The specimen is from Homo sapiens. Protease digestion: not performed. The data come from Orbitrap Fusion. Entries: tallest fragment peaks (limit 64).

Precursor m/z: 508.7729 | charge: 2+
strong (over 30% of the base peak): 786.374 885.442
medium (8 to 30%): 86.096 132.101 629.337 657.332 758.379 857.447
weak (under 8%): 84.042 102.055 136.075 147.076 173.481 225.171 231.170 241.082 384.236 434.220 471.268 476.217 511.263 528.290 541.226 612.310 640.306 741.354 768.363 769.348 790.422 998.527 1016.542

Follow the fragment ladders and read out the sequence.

For the precursor at m/z 508.7729 in charge state 2+, the neutral mass is 1015.531 Da.

b fragments, read from the N-terminus, starting with one proton (1.007):
b(n) 384.236: +383.229 = an unread stretch
b(n) 471.268: +87.032 = S
b(n) 528.290: +57.022 = G
b(n) 657.332: +129.042 = E
b(n) 786.374: +129.042 = E
b(n) 885.442: +99.068 = V
Beyond the last b ion, up to the whole peptide (MH+, less water): 113.09 = L/I

Sequence with mass gaps: {383.229}SGEEVL. Any L could be I.

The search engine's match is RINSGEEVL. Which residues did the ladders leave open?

383.229 = RIN (calculated 383.228)
Its calculated mass is 1015.530 Da, and the precursor gives 1015.531.

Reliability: 99%
Marked peaks: 132.101 is y1; 231.170 is y2; 384.236 is b3; 471.268 is b4; 528.290 is b5; 657.332 is b6; 786.374 is b7; 885.442 is b8; 511.263 is b5-NH3; 640.306 is b6-NH3; 768.363 is b7-H2O; 769.348 is b7-NH3; 434.220 is b8-H2O++; 629.337 is a6; 758.379 is a7; 857.447 is a8; 1016.542 is parent; 86.096 is immonium L/I; 102.055 is immonium E